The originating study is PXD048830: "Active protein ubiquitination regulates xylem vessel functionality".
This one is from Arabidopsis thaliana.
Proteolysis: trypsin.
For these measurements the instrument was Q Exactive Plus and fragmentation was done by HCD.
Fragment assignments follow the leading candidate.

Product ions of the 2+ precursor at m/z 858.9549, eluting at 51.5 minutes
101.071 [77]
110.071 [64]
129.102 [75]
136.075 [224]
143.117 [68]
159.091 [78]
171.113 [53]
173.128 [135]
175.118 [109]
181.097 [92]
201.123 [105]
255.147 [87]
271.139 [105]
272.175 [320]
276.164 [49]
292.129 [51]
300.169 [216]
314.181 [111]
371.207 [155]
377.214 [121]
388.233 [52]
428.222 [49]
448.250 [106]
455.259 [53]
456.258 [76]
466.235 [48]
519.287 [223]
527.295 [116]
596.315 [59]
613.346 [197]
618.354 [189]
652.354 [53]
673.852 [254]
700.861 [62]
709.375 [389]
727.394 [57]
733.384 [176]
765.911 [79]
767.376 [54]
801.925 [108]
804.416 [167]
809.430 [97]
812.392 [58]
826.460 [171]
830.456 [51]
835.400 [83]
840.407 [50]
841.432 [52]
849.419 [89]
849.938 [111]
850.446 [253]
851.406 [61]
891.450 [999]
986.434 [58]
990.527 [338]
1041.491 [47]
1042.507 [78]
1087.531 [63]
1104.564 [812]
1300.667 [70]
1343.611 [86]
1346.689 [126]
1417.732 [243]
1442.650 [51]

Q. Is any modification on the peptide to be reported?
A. Yes. To be listed: a diglycine remnant of ubiquitin on K4.

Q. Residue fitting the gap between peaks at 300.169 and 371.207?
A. The match is alanine (A): gap 71.038, residue mass 71.037.

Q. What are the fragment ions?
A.
| m/z | ion |
|---|---|
| 143.117 | internal VA-CO |
| 159.091 | Imm-W |
| 171.113 | internal VA |
| 175.118 | y1 |
| 272.175 | a2 |
| 276.164 | y2 |
| 300.169 | b2 |
| 314.181 | internal AK(gg) |
| 371.207 | b3 |
| 377.214 | y3 |
| 428.222 | internal AK(gg)N |
| 448.250 | y4 |
| 456.258 | internal K(gg)NV |
| 519.287 | y5 |
| 527.295 | internal AK(gg)NV |
| 596.315 | b4-NH3 |
| 613.346 | b4 |
| 618.354 | y6 |
| 673.852 | y12^2+ |
| 700.861 | y13-NH3^2+ |
| 709.375 | y13^2+ |
| 727.394 | b5 |
| 733.384 | y7 |
| 765.911 | y14^2+ |
| 804.416 | y8 |
| 809.430 | b6-NH3 |
| 826.460 | b6 |
| 849.938 | p-H2O^2+ |
| 850.446 | p-NH3^2+ |
| 891.450 | y9 |
| 990.527 | y10 |
| 1087.531 | y11-NH3 |
| 1104.564 | y11 |
| 1346.689 | y12 |
| 1417.732 | y13 |

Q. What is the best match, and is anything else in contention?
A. WLAK(gg)NVSADVAATTR (high)

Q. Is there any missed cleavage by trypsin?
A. None.